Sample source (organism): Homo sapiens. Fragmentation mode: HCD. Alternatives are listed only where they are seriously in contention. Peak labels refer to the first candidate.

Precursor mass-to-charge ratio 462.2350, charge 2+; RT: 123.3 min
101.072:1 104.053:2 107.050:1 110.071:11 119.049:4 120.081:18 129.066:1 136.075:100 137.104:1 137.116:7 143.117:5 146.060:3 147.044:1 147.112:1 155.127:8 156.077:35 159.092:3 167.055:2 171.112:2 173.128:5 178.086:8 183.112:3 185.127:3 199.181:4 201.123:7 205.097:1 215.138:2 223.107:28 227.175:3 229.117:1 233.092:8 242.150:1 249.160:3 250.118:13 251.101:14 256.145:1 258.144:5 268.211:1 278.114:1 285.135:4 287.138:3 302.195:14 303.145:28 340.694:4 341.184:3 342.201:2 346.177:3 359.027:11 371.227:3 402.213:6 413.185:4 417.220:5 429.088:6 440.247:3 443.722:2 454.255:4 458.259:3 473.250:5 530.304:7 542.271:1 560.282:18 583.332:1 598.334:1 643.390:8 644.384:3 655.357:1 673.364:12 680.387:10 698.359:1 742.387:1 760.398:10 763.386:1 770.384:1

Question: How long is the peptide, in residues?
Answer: 8 amino acid residues.

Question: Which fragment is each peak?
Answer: y1 156.077, y2 303.145, y3 402.213, y4 473.250, y5 560.282, y6 673.364, y7 760.398, b2 251.101, y2-H2O 285.135, y5-H2O 542.271, y6-H2O 655.357, y7-H2O 742.387, b2-H2O 233.092, b3-H2O 346.177, a2 223.107, internal-AV-CO 143.117, internal-AV 171.112, internal-SL-CO 173.128, internal-SL-H2O 183.112, internal-SL 201.123, internal-SAV 258.144, internal-LSAV 371.227, immonium H 110.071, immonium F 120.081, immonium Y 136.075

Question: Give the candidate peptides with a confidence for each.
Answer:
1) YSLSAVFH (0.99)

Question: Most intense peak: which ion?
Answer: m/z 136.075 is due to immonium Y, that is, the immonium ion of tyrosine.

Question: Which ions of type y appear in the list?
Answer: y1, y2, y3, y4, y5, y6 and y7.

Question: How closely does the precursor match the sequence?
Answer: The calculated m/z equals 462.2347; accordingly, the error equals +0.6 ppm.